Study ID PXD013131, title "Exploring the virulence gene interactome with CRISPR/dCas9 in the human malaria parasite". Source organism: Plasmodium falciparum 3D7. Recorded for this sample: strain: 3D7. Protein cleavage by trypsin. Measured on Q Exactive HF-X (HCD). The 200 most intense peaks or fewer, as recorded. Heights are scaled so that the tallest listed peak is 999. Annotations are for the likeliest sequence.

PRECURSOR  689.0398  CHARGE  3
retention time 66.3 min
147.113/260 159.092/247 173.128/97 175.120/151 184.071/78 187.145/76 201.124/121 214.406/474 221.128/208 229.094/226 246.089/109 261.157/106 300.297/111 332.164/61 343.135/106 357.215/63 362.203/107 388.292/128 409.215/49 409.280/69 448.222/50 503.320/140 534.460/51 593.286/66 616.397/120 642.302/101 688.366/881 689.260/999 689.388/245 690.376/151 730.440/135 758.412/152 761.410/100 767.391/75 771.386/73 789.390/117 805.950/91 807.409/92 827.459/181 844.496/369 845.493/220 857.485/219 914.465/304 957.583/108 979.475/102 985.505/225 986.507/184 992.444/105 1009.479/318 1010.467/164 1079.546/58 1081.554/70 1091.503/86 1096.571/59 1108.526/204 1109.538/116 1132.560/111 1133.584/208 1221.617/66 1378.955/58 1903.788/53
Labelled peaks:
ion	m/z
y1 +K	147.113
y3 +KI	388.292
y4 +D	503.320
y5 +I	616.397
y6 +N	730.440
y7 +N	844.496
y8 +L	957.583
b2 +NN	229.094
b3 +N	343.135
b5 +IH	593.286
b7 +TL	807.409
b9 +SD	1009.479
b10 +V	1108.526
b11 +L	1221.617
y6-17^2	357.215
y7-17	827.459
b7-18	789.390
b9-17	992.444
b10-17	1091.503
y7 M+1	845.493
b10 M+1	1109.538
Best hit: NNNIHTLSDVLNNIDKIK
Estimated confidence: 99%
Alternatives: n/a
Modifications: none; Elemental formula: C88H149N27O30; Calculated mass: 2064.0964 Da; Matched intensity: 32%; Bond coverage: 12 of 17; Protein: nicotinamidase (PF3D7_0320500, O97284); Precursor neutral mass: 2064.098 Da